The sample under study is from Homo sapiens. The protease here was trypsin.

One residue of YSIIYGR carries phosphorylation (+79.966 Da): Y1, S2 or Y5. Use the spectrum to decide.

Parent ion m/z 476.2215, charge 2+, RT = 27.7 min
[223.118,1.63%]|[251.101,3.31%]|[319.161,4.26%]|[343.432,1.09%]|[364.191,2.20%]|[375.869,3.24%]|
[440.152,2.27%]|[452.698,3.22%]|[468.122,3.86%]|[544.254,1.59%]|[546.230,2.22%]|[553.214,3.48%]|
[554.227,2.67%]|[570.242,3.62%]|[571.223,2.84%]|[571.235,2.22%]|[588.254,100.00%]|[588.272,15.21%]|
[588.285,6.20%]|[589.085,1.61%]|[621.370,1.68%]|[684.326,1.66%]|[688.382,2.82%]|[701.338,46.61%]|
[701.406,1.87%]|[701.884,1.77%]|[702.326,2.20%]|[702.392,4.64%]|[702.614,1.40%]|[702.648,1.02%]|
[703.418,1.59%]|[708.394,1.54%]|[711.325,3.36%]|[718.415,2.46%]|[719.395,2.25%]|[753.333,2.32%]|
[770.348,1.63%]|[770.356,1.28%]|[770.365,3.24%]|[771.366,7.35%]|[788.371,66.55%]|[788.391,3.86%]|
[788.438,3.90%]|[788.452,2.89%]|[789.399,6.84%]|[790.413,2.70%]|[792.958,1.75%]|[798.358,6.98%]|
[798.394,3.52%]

The modification must be on Y5, not on S2, to fit b(2) at 251.101, y(4) at 588.254 and y(5) at 701.338. Evidence: y(4) at 588.254, y(5) at 701.338 and y(6) at 788.371. Fits Y5. Does not fit Y1. It sits on Y5: YSIIY(ph)GR.

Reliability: fairly high, 85%
Assignments: 588.254 -> y(4), 701.338 -> y(5), 788.371 -> y(6), 251.101 -> b(2), 364.191 -> b(3), 570.242 -> y(4)-H2O, 571.223 -> y(4)-NH3, 770.356 -> y(6)-H2O